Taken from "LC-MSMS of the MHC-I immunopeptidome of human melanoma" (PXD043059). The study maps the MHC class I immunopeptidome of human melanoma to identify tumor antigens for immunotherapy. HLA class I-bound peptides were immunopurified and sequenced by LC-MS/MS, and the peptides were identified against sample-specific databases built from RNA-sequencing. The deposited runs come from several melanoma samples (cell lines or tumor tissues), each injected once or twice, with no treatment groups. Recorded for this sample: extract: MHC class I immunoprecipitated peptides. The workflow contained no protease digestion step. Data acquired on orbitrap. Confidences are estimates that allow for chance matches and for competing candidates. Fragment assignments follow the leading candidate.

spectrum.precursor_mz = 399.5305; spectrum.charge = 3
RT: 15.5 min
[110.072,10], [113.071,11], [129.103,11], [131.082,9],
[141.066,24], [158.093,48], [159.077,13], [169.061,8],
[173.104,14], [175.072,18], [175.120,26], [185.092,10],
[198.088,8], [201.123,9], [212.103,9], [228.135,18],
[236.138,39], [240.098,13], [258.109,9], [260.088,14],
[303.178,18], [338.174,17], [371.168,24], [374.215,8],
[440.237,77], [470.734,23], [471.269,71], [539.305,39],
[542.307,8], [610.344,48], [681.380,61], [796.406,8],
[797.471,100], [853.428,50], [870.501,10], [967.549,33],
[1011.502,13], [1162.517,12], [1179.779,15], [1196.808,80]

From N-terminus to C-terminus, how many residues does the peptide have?
A total of 12 residues.

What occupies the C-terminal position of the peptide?
Arginine, written R.

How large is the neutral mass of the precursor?
The m/z less the proton mass (1.00728), all multiplied by 3, is 1195.570 Da.

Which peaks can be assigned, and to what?
y1 at 175.120, y2 at 303.178, y3 at 440.237, y4 at 539.305, y5 at 610.344, y6 at 681.380, y7 at 796.406, y8 at 853.428, y9++ at 470.734, y10 at 1011.502, b2-NH3 at 169.061, b3-NH3 at 240.098, a2 at 158.093, internal AS-CO at 131.082, internal AS-H2O at 141.066, internal AS at 159.077, internal DAA at 258.109, internal SGD at 260.088, immonium H at 110.072

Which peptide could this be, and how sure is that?
NAASGDAAVHQR [almost certain, 99%]

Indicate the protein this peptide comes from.
Regulation of nuclear pre-mRNA domain-containing protein 1A (RPRD1A, Q96P16), residues 175 to 186.

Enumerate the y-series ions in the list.
y1, y2, y3, y4, y5, y6, y7, y8, y9 and y10.

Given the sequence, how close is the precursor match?
m/z (calc) = 399.5304; error = +0.2 ppm.